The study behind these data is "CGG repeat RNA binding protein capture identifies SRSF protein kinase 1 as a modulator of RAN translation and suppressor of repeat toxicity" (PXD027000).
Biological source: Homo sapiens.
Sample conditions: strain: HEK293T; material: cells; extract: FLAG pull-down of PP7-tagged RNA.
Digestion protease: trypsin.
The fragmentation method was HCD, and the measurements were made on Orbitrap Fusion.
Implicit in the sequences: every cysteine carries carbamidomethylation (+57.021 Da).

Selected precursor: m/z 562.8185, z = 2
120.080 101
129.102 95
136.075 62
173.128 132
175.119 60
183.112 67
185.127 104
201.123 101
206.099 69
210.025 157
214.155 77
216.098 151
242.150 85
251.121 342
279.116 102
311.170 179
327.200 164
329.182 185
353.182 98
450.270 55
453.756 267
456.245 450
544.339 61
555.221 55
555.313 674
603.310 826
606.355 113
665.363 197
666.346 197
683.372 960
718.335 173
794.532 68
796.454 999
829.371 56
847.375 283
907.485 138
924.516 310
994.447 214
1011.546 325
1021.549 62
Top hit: LSQLQVEAAR[Label:13C(6)15N(4)]
Confidence: 0.99
Elemental formula: C41[13C]6H83N11[15N]4O16
Theoretical neutral mass: 1123.6225 Da
Share of listed intensity explained: 65%
Cleavages seen: 8 of 9
Precursor neutral mass: 1123.622 Da
Fragment matches:
120.080 101 ?
129.102 95 ?
136.075 62 ?
173.128 132 a2
175.119 60 ?
183.112 67 b2-H2O
185.127 104 y1
201.123 101 b2
206.099 69 ?
210.025 157 ?
214.155 77 int. QL-CO
216.098 151 int. SQ
242.150 85 int. QL
251.121 342 ?
279.116 102 ?
311.170 179 b3-H2O
327.200 164 y3
329.182 185 b3
353.182 98 ?
450.270 55 ?
453.756 267 y8-H2O++
456.245 450 y4
544.339 61 ?
555.221 55 ?
555.313 674 y5
603.310 826 ?
606.355 113 ?
665.363 197 y6-H2O
666.346 197 y6-NH3
683.372 960 y6
718.335 173 ?
794.532 68 ?
796.454 999 y7
829.371 56 ?
847.375 283 ?
907.485 138 y8-NH3
924.516 310 y8
994.447 214 ?
1011.546 325 y9
1021.549 62 ?